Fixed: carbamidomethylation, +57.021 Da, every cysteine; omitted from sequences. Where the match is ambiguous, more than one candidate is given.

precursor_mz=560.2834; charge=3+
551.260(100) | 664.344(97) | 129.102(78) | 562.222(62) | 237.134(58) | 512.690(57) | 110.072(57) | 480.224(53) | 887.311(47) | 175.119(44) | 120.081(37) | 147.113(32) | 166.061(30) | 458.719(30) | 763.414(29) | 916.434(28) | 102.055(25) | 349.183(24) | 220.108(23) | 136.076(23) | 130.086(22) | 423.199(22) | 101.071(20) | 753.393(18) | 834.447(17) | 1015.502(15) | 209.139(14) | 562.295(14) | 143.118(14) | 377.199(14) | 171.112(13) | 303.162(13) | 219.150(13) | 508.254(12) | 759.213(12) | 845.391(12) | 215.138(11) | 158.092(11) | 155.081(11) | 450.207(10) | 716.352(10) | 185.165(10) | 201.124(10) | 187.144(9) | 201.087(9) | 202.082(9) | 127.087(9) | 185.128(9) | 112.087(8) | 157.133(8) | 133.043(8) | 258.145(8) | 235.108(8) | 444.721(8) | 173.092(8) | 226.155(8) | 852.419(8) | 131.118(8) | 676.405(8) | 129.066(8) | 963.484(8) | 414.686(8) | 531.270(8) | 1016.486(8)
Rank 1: VRM[Oxidation]QGQEAVLAMSSR (99%)
Mods: oxidation on M3; Monoisotopic mass: 1677.8291 Da; Precursor mass error: -0.4 ppm; Intensity explained: 48%; Bond coverage: 9 of 14; Source protein: Splicing factor 3B subunit 3 (SF3B3, Q15393); Taxon: Homo sapiens; Measured neutral mass: 1677.828 Da
Peak assignments: y1 (175.12); y3 (349.18); y4 (480.22); y5 (551.26); y6 (664.34); y7 (763.41); y8 (834.45); y9 (963.48); b4 (531.27); b6 (716.35); b7 (845.39); b7^2 (423.20); b8 (916.43); b8^2 (458.72); b9 (1015.50); b9^2 (508.25); y1-NH3 (158.09); b2-NH3^2 (120.08); b7-NH3^2 (414.69); b8-NH3^2 (450.21); internal-AV-CO (143.12); internal-LA-CO (157.13); internal-AV (171.11); internal-EA-CO (173.09); internal-LA (185.13); internal-EA (201.09); Q immonium (101.07); E immonium (102.06); R-NH3 immonium (112.09)

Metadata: Species sampled: Homo sapiens. Experimental condition: strain: primary erythroid progenitor (CFU-E) cells; material: whole cell lysate; clinical group: healthy donor; treatment: unstimulated, growth factor deprived; method: label-free LC-MS/MS, Q Exactive. Proteolysis was carried out with trypsin. Ions fragmented via HCD.